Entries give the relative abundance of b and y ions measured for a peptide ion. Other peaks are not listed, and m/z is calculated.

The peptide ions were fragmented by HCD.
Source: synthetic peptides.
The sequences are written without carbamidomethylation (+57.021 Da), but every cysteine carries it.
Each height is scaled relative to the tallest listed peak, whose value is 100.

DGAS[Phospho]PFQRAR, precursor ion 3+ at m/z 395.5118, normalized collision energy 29
387.722: 100.0 y6++; 339.196: 27.0 y5++; 173.056: 22.0 b2+; 175.119: 12.0 y1+; 471.221: 5.0 y7++; 677.384: 5.0 y5+; 265.662: 4.0 y4++; 530.316: 4.0 y4+; 201.632: 3.0 y3++; 246.156: 3.0 y2+
244.093: 2.0 b3+; 535.251: 2.0 y9++

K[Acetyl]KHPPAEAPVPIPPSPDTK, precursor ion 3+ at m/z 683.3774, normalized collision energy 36
741.378: 100.0 y7+; 371.193: 25.0 y7++; 499.775: 23.0 b9++; 901.489: 15.0 b8+; 644.325: 13.0 y6+; 951.515: 13.0 y9+; 1097.610: 13.0 b10+; 248.160: 12.0 y2+; 451.248: 12.0 b8++; 460.240: 12.0 y4+
549.309: 9.0 b10++; 533.319: 7.0 b4+; 597.835: 5.0 b11++; 830.452: 5.0 b7+; 147.113: 4.0 y1+; 547.272: 4.0 y5+; 854.462: 4.0 y8+; 299.208: 3.0 b2+; 998.542: 3.0 b9+; 322.666: 2.0 y6++
415.730: 2.0 b7++; 436.267: 2.0 b3+; 701.409: 2.0 b6+; 1307.747: 2.0 b12+

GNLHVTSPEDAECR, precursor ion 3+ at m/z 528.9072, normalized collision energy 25
438.679: 100.0 y7++; 650.256: 93.0 y5+; 709.363: 62.0 b7+; 535.229: 37.0 y4+; 464.192: 32.0 y3+; 779.299: 23.0 y6+; 403.711: 20.0 b8++; 525.746: 18.0 b10++; 335.150: 15.0 y2+; 468.233: 15.0 b9++
622.331: 13.0 b6+; 521.283: 11.0 b5+; 876.352: 10.0 y7+; 935.458: 10.0 b9+; 561.265: 7.0 b11++; 268.118: 6.0 y4++; 325.632: 6.0 y5++; 482.195: 6.0 y8++; 422.215: 5.0 b4+; 1050.485: 5.0 b10+
172.072: 3.0 b2+; 175.119: 3.0 y1+; 707.325: 1.0 y12++

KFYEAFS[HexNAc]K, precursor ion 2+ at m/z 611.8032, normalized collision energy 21
1094.504: 100.0 y7+; 947.436: 50.0 y6+; 276.171: 35.0 b2+; 568.277: 20.0 b4+; 786.382: 20.0 b6+; 639.314: 18.3 b5+; 655.330: 15.0 y4+; 437.224: 10.0 y2+; 584.293: 10.0 y3+; 439.234: 6.7 b3+
147.113: 5.0 y1+; 784.372: 5.0 y5+

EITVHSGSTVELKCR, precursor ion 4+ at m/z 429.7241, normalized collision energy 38
705.371: 100.0 y5+; 576.329: 77.0 y4+; 463.245: 72.0 y3+; 335.150: 54.0 y2+; 175.119: 42.0 y1+; 804.440: 28.0 y6+; 344.182: 23.0 b3+; 288.668: 17.0 y4++; 425.215: 17.0 y11+++; 1136.573: 16.0 y10+
1049.541: 14.0 y9+; 568.790: 11.0 y10++; 402.723: 9.0 y6++; 637.320: 8.0 y11++; 905.487: 8.0 y7+; 353.189: 7.0 y5++; 232.126: 6.0 y3++; 453.247: 6.0 y7++; 525.274: 6.0 y9++; 992.519: 5.0 y8+
496.763: 3.0 y8++; 243.134: 2.0 b2+

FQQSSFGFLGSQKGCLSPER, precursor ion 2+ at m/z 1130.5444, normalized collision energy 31
1218.590: 100.0 y11+; 276.134: 75.5 b2+; 818.383: 71.7 y7+; 1535.763: 69.8 y14+; 1331.674: 64.2 y12+; 401.214: 54.7 y3+; 488.246: 41.5 y4+; 946.477: 37.7 y8+; 992.981: 30.2 y18++; 1682.832: 28.3 y15+
1161.568: 26.4 y10+; 175.119: 24.5 y1+; 404.193: 24.5 b3+; 1074.536: 22.6 y9+; 1478.742: 22.6 y13+; 1856.896: 22.6 y17+; 928.952: 20.8 y17++; 885.436: 18.9 y16++; 1769.864: 17.0 y16+; 761.361: 15.1 y6+
768.385: 13.2 y14++; 841.920: 13.2 y15++; 601.330: 11.3 y5+; 491.225: 9.4 b4+; 578.257: 9.4 b5+; 1984.955: 9.4 y18+; 666.340: 7.6 y12++; 1057.010: 5.7 y19++; 1042.499: 3.8 b9+